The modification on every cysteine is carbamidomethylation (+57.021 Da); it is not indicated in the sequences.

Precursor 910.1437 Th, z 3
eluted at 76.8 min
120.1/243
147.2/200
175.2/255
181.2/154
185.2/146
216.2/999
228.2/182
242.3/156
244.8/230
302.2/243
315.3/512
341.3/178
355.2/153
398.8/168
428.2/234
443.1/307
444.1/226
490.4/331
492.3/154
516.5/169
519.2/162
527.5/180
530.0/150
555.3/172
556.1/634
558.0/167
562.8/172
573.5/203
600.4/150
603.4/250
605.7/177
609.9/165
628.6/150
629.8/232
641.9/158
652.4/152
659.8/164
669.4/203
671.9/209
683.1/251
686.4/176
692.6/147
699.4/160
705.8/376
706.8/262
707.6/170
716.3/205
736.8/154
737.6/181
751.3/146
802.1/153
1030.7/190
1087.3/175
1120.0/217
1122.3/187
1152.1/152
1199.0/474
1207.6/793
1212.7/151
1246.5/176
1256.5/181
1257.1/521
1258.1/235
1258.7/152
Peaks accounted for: 175.2 is y1 +R; 490.4 is y4 +SVE; 603.4 is y5 +L; 302.2 is y5++; 716.3 is y6 +L; 609.9 is y11++; 1257.1 is y23++; 216.2 is b2 +SQ; 315.3 is b3 +V; 443.1 is b4 +Q; 556.1 is b5 +L; 669.4 is b6 +L; 1120.0 is b21++; 1212.7 is b23++ +SV; 699.4 is y6-NH3; 652.4 is b6-NH3
Best hit: SQVQLLALDGHLYAVGGECLLSVER picked at isotope +1
Conf.: 30%

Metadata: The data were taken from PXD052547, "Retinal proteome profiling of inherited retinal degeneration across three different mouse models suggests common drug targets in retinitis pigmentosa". Sample source (organism): Mus musculus. Conditions of this sample: material: retina; genotype: RhoP23H/WT heterozygous; health: retinitis pigmentosa model (autosomal dominant). Protease: trypsin. Measured on Orbitrap Fusion Lumos (HCD). Fragment masses are of low resolution, good to about 0.5 m/z.